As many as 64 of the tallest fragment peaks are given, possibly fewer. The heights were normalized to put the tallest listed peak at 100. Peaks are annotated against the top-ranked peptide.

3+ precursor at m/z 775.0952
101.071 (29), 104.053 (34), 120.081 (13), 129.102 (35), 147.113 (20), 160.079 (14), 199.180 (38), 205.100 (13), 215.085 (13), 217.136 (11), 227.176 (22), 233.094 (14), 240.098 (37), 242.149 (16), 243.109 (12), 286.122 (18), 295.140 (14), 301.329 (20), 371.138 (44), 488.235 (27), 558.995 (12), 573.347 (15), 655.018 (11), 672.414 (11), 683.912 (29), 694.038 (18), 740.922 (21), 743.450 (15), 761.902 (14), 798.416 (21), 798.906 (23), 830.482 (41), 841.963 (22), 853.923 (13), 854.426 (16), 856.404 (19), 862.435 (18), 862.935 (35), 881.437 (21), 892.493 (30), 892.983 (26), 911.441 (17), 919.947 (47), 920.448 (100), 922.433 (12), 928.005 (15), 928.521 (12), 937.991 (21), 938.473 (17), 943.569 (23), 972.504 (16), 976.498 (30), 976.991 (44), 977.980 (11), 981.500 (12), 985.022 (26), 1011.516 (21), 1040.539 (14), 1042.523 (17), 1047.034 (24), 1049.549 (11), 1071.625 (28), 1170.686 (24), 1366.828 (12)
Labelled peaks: y1 +K 147.113, y5 573.347, y6 +V 672.414, y7 +A 743.450, y8 +S 830.482, y9 +L 943.569, y10 +Q 1071.625, y11 +V 1170.686, y13 +PV 1366.828, y13 2+ 683.912, y16 2+ +SDN 841.963, y17 2+ +T 892.493, y18 2+ +A 928.005, y19 2+ +N 985.022, b2 +IL 227.176, y1-H2O 129.102, y20-NH3 2+ 1040.539, a2 199.180, immonium Q 101.071
Possible peptides: {"ILQNATSDNPVVQLSAVQAARK": "near certain"}
Elemental formula: C99H171N31O33; Monoisotopic mass: 2322.2656 Da; Precursor mass error: -0.8 ppm; Intensity explained: 31%; Bond coverage: 14 of 21; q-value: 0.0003; Observed mass: 2322.264 Da; Specificity: one end was not made by the enzyme; Order not shown by the fragments: S7-N9, P10-V11, Q18-R21

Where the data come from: This one is from Mus musculus. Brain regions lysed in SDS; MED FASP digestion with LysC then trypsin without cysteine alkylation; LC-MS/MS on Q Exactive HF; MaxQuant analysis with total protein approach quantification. Experimental condition: strain: C57BL/10J; extract: SDS lysate, MED FASP LysC and trypsin digest. Enzyme: trypsin. Data were collected with HCD fragmentation on Q Exactive HF.